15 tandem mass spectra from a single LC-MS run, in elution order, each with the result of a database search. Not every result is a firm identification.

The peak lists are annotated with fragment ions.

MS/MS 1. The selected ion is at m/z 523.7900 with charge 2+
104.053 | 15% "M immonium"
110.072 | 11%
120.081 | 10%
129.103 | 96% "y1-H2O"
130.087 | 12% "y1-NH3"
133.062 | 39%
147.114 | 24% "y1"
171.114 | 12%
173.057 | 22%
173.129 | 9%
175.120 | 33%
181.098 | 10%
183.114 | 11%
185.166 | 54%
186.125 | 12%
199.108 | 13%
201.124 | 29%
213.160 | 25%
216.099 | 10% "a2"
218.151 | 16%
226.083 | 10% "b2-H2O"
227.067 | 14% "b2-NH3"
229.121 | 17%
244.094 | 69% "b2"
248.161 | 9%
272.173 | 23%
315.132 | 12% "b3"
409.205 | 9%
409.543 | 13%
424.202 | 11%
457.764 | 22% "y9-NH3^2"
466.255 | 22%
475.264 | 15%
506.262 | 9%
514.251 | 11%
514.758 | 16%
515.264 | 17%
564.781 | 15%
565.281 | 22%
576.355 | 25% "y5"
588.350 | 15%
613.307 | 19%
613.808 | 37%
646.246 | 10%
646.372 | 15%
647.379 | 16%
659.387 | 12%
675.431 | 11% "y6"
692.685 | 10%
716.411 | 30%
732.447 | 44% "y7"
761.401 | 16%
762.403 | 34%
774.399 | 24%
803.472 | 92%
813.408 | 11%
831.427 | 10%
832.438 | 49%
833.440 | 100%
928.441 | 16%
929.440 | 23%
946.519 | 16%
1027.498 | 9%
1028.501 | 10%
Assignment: DQAGVGKLMK (99%)

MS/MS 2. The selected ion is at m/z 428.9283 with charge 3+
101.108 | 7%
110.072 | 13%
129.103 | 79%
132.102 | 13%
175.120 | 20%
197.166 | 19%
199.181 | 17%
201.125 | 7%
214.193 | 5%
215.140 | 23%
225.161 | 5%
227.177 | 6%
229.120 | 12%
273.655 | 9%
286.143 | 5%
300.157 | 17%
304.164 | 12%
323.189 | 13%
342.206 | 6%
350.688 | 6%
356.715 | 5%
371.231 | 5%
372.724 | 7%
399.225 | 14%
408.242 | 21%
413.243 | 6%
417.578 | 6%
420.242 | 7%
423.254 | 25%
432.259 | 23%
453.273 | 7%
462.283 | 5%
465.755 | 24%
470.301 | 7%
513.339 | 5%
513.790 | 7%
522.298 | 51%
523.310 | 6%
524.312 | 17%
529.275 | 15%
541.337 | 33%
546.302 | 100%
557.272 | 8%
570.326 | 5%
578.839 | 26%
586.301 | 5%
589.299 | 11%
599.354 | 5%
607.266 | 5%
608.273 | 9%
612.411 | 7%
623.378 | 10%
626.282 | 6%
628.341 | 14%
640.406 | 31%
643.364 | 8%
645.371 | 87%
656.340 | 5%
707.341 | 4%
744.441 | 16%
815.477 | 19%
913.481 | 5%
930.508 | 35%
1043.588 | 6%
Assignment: none found

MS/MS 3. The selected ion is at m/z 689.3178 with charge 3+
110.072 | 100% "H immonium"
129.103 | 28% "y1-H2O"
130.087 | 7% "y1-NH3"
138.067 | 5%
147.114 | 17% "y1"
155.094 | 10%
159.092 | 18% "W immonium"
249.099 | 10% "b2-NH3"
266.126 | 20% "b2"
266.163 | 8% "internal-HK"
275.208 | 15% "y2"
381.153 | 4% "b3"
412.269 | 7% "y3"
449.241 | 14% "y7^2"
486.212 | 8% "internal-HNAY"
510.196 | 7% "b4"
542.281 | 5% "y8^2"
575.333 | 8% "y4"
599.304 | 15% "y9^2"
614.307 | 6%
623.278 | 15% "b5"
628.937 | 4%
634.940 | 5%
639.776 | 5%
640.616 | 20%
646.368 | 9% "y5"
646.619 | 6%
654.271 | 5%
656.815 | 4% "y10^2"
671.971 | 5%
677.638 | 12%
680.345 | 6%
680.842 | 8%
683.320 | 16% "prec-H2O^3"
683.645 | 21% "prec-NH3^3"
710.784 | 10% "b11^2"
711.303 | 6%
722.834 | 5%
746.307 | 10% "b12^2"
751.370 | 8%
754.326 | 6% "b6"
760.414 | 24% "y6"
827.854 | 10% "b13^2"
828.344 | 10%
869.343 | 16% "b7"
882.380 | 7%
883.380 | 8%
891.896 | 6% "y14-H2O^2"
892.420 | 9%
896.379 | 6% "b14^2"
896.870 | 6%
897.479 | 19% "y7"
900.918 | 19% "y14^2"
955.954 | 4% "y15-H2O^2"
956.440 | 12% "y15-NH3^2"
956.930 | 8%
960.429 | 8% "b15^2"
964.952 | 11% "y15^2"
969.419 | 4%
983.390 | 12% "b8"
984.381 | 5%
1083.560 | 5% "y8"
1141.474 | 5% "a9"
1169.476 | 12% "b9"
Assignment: HQDELMDNWHNAYHKK (99%)

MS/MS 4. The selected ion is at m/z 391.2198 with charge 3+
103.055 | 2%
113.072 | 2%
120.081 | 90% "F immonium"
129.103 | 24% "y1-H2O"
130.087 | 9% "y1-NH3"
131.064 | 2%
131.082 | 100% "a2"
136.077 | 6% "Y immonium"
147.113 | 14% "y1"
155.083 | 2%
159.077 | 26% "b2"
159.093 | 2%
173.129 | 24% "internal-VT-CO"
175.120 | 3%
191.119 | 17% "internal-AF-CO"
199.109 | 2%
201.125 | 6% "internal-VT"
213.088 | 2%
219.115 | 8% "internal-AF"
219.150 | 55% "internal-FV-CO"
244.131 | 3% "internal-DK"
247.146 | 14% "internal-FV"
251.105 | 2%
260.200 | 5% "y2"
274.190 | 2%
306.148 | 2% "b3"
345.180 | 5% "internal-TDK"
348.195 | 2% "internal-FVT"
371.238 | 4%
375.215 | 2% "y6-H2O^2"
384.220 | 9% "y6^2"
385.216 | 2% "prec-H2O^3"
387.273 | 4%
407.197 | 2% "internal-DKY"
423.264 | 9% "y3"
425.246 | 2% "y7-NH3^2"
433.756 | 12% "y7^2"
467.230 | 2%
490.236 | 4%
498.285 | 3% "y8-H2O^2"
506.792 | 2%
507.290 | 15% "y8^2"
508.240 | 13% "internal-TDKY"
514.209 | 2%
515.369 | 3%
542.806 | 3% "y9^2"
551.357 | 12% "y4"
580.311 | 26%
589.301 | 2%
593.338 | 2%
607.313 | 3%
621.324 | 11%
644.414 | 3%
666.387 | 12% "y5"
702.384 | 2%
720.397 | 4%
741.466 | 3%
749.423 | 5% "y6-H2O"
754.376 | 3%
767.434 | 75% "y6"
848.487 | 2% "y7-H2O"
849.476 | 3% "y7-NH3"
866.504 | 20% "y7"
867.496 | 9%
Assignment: SAFVTDKYLK (99%)

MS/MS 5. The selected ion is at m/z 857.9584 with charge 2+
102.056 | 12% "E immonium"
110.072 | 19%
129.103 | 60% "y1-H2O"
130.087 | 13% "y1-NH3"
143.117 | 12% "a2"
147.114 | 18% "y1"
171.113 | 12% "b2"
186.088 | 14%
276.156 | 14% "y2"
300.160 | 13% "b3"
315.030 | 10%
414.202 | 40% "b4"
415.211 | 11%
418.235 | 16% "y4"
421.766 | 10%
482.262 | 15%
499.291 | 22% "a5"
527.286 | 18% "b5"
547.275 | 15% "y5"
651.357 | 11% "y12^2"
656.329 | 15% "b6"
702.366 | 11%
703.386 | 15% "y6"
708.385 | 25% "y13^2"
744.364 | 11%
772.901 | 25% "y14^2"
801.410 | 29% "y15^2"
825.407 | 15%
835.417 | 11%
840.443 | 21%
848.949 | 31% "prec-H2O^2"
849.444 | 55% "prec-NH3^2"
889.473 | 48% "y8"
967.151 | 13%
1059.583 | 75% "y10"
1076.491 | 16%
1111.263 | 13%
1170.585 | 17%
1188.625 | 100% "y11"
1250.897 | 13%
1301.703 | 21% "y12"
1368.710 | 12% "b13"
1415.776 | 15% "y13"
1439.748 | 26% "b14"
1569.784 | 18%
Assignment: LGENIEGLSVREAAEK (99%)

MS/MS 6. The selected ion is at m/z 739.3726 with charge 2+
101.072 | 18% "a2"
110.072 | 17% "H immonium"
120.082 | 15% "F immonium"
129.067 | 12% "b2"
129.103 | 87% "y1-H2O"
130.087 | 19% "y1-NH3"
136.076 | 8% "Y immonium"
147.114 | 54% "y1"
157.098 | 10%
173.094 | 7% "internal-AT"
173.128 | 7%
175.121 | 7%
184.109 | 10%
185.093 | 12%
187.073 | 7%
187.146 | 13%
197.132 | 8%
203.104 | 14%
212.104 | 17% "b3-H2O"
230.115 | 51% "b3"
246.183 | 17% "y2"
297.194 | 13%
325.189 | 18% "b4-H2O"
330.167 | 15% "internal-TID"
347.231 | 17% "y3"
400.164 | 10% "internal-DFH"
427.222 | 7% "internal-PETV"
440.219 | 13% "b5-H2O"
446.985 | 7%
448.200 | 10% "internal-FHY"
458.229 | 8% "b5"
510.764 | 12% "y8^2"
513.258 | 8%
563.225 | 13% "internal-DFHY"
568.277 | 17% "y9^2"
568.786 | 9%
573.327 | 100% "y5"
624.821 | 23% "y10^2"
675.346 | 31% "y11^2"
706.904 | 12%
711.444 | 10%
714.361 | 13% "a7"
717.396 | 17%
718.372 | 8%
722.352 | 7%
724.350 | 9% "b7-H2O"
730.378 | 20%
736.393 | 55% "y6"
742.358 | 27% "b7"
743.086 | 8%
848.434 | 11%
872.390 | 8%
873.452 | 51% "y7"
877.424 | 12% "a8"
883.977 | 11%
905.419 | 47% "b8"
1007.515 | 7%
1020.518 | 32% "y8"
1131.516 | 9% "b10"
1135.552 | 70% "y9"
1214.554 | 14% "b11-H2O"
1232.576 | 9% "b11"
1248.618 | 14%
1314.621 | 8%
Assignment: GATIDFHYPETVK (99%)

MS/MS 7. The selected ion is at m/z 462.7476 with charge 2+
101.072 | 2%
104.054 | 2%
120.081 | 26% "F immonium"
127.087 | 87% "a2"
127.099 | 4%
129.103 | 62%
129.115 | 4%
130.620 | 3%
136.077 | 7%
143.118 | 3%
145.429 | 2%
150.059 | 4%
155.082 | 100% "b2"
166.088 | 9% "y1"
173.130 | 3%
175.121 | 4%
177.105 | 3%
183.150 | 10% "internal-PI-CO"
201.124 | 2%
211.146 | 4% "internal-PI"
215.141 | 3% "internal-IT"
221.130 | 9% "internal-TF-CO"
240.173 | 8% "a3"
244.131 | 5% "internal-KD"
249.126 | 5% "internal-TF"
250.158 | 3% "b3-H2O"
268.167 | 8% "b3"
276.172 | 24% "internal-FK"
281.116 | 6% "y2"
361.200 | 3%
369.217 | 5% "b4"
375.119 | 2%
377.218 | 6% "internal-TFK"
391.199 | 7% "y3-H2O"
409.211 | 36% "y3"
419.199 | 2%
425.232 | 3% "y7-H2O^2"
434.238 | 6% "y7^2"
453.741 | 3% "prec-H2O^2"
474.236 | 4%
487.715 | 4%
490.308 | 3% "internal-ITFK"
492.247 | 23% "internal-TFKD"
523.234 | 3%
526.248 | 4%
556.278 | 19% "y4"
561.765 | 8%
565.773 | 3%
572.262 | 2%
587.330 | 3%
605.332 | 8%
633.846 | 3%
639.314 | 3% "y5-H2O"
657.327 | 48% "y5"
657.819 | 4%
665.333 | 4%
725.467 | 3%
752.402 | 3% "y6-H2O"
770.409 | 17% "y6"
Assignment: GPITFKDF (99%)

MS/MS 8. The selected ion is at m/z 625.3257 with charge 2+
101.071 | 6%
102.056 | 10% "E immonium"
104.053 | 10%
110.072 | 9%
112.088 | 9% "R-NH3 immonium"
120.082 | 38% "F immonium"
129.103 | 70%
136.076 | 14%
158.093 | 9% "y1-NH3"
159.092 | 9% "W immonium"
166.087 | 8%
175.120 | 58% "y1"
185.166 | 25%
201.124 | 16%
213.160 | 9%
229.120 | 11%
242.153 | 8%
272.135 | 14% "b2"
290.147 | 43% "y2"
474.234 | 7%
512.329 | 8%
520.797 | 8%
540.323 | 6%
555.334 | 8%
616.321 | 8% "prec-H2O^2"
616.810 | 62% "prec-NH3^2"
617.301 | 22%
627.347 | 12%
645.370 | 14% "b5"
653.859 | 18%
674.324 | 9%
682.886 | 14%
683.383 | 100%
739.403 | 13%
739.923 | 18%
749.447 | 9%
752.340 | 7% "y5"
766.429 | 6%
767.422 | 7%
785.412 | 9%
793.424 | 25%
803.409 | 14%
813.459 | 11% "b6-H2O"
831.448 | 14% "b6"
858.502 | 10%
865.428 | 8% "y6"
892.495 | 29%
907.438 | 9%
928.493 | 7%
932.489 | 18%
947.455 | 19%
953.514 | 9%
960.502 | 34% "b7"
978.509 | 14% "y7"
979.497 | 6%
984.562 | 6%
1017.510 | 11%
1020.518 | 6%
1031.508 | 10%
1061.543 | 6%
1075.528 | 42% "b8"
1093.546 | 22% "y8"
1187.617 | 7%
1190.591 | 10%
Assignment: RDLLFWEDR (99%)

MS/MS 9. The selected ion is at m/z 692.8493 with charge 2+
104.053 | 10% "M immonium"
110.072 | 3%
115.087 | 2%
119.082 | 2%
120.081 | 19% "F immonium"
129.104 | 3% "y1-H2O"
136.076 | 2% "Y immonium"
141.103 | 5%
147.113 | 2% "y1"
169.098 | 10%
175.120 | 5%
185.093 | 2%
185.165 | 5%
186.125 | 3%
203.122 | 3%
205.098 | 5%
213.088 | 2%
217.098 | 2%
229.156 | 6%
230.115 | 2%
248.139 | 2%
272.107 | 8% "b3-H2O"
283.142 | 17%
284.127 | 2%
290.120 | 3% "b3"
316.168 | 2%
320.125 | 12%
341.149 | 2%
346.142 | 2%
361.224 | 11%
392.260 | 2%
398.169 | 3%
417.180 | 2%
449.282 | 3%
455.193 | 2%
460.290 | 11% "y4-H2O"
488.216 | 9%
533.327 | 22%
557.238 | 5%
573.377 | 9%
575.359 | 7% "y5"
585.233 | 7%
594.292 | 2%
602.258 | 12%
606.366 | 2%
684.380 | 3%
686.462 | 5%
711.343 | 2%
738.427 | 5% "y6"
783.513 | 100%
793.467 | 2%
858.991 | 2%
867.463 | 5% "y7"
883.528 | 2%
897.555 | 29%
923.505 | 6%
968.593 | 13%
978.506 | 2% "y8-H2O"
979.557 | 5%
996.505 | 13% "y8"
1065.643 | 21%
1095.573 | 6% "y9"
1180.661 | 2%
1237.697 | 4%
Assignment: ASMVEEYPFAIK (95%)

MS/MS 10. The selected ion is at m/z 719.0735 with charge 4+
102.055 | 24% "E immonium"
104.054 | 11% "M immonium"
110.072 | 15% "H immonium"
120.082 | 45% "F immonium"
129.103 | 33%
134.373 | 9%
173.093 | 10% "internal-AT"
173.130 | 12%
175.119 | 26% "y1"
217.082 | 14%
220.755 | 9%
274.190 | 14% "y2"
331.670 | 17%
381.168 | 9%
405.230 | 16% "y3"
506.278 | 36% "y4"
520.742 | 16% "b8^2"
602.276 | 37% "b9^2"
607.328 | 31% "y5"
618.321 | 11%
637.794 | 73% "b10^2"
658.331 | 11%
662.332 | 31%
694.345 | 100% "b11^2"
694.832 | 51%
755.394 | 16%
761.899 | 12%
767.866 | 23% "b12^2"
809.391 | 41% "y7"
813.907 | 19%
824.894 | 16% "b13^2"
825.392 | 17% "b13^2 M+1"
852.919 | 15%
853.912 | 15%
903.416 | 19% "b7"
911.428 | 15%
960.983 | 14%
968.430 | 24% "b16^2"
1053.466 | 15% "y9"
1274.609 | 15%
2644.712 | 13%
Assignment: SRWWDATHYALFNGDDEDSTTMVR (99%)

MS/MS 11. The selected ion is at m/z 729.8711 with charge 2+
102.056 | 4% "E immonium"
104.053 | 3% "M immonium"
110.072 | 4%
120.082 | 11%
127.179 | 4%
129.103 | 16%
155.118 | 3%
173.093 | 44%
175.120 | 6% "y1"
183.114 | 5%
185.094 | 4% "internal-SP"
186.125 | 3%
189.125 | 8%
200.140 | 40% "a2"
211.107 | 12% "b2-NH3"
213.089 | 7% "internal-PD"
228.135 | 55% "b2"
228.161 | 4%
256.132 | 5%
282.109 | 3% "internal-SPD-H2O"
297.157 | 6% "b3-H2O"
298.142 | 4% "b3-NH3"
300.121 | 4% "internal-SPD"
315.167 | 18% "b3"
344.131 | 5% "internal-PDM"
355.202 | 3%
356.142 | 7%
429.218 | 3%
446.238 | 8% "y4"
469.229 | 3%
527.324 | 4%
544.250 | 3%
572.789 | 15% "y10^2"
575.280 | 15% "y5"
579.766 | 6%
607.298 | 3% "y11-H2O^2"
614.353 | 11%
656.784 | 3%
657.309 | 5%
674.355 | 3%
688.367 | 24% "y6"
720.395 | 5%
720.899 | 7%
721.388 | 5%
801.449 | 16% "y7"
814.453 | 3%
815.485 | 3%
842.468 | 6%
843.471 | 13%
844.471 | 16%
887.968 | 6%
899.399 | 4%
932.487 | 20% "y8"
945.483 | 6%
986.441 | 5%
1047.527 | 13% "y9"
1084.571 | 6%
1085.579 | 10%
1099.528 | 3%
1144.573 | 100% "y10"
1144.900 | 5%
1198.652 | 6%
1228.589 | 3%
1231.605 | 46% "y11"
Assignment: NLSPDMLLEEAAR (99%)

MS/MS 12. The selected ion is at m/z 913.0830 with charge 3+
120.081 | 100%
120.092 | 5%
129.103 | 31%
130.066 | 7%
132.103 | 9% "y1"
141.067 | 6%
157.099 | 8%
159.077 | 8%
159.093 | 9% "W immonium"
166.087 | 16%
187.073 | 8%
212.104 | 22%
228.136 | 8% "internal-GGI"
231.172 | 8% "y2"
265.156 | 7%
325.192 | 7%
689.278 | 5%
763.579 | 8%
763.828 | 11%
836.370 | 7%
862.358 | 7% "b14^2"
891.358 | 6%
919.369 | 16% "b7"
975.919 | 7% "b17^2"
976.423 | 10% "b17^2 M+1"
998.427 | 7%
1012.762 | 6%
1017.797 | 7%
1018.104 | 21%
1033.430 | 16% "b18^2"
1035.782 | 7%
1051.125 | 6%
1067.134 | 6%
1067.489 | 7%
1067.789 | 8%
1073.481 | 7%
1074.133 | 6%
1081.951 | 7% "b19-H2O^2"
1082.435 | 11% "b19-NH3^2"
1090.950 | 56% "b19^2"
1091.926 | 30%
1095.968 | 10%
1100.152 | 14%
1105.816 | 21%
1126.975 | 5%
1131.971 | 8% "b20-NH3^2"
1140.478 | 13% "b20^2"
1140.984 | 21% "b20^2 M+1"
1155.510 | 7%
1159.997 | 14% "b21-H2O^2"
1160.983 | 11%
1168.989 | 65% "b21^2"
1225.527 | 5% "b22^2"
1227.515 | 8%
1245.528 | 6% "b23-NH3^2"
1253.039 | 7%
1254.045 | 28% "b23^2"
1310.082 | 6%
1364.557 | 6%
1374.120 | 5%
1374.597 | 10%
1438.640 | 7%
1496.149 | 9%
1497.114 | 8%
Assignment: DYDWHTTAMDRAMEGGIDDVGLGVL (80%); alternatively DYDWHTTAMDRAMEGGIDDVGIGVL (10%)
Leucine and isoleucine cannot be told apart here.

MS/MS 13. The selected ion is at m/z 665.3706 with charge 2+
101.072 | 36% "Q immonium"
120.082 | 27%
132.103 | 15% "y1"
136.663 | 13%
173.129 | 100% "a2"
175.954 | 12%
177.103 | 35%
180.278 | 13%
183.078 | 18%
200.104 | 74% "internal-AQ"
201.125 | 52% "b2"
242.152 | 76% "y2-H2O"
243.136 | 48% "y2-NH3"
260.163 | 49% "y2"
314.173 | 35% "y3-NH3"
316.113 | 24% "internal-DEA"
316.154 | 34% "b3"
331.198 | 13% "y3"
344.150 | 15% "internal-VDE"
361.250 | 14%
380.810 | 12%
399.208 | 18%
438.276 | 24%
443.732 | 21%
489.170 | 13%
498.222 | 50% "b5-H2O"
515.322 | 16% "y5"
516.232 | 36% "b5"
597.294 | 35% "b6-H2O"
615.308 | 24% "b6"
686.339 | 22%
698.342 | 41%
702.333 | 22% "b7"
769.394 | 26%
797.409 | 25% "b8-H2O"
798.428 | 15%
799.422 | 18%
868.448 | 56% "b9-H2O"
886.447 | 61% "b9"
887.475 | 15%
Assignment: TVDEAVSLALAQL (99%)

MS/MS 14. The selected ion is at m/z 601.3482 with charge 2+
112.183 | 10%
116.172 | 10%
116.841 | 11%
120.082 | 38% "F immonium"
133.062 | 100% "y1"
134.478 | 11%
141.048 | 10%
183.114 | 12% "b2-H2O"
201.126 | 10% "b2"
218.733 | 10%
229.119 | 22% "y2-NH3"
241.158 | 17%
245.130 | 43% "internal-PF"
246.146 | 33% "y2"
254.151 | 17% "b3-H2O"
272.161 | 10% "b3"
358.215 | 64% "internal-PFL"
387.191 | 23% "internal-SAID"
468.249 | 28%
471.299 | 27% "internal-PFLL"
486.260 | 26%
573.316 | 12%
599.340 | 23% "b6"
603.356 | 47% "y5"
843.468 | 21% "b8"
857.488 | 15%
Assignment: LSAIDVPFLLN (99%)

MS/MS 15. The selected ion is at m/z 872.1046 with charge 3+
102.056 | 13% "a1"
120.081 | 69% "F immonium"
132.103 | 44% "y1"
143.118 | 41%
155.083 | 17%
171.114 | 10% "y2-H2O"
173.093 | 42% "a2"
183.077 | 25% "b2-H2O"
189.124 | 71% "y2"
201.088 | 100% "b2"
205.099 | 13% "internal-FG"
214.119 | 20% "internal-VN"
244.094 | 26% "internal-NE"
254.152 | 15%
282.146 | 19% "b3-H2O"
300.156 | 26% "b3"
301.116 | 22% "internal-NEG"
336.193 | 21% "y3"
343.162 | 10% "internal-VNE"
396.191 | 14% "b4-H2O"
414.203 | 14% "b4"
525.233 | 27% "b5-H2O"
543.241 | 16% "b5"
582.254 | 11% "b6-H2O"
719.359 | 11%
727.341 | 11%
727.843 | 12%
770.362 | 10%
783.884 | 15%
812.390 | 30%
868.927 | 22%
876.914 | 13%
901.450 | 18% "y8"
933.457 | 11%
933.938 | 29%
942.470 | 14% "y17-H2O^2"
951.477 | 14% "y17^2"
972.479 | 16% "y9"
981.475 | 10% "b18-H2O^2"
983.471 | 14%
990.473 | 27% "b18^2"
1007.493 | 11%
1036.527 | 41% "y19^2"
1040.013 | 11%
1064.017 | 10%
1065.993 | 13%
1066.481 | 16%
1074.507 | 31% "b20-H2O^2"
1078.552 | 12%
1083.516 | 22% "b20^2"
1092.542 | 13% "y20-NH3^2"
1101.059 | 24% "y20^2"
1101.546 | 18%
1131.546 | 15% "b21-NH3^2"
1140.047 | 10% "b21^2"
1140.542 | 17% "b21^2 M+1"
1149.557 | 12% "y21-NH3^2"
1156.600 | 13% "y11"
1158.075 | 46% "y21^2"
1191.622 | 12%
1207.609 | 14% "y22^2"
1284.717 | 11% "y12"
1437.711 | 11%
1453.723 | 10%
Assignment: EAVNEGLEMDLEKALAHEADLFGL (99%)

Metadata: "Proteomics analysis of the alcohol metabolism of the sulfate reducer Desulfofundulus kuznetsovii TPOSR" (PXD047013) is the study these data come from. Organism: Desulfofundulus sp. TPOSR. Sample details: strain: TPOSR (DSM 110707); genome: GCF_011393055.1; material: cells; treatment: methanol (20 mM) as electron donor; time: mid-exponential phase. Protease: trypsin. How were the spectra acquired? On Orbitrap Exploris 480, using HCD.